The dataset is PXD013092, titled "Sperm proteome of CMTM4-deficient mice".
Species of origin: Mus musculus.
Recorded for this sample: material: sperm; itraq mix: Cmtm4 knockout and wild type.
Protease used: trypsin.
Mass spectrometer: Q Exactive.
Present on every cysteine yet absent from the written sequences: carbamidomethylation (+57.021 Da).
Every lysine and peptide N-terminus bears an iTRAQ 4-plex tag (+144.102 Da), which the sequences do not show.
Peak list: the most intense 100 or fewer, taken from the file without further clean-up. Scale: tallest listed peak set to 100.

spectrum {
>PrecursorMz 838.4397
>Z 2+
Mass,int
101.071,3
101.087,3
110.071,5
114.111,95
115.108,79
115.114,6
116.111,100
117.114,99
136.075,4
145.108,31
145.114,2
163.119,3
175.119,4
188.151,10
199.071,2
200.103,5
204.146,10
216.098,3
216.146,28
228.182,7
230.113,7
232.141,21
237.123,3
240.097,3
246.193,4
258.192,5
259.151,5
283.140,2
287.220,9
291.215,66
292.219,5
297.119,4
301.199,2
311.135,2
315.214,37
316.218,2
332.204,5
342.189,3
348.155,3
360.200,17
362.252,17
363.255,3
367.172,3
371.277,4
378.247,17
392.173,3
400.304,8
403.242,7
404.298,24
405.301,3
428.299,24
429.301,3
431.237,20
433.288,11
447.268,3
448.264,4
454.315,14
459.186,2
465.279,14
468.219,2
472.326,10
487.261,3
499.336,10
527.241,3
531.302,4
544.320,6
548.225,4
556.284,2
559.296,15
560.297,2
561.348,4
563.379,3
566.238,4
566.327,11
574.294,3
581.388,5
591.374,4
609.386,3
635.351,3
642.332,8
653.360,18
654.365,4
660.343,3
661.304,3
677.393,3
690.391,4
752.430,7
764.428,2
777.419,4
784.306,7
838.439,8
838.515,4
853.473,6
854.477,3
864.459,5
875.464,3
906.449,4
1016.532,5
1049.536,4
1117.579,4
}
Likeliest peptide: SQAQTYTVSTSSK
Confidence: 99%
Molecular formula: C65[13C]6H118N18[15N]2O26
Bonds covered: 12 of 12
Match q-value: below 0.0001
Protein: IQ domain-containing protein N (Iqcn, A0A1D5RMD1)
Position in protein: 416-428
Residues the ladder does not order: none
Peak annotations:
* 291.215 = y1
* 378.247 = y2
* 465.279 = y3
* 566.327 = y4
* 653.360 = y5
* 752.430 = y6
* 853.473 = y7
* 1016.532 = y8
* 1117.579 = y9
* 232.141 = b1
* 360.200 = b2
* 431.237 = b3
* 559.296 = b4
* 660.343 = b5
* 447.268 = y3-H2O
* 635.351 = y5-H2O
* 342.189 = b2-H2O
* 642.332 = b5-H2O
* 906.449 = b7-H2O
* 204.146 = a1
* 332.204 = a2
* 403.242 = a3
* 531.302 = a4
* 838.439 = p(2+)
* 101.071 = immonium Q
* 136.075 = immonium Y
* 145.108 = cleaved tag
* 114.111 = reporter ion
* 115.108 = reporter ion
* 115.114 = reporter ion
* 116.111 = reporter ion
* 117.114 = reporter ion
* 292.219 = y1 iso1
* 560.297 = b4 iso1
* 654.365 = y5 iso1
* 854.477 = y7 iso1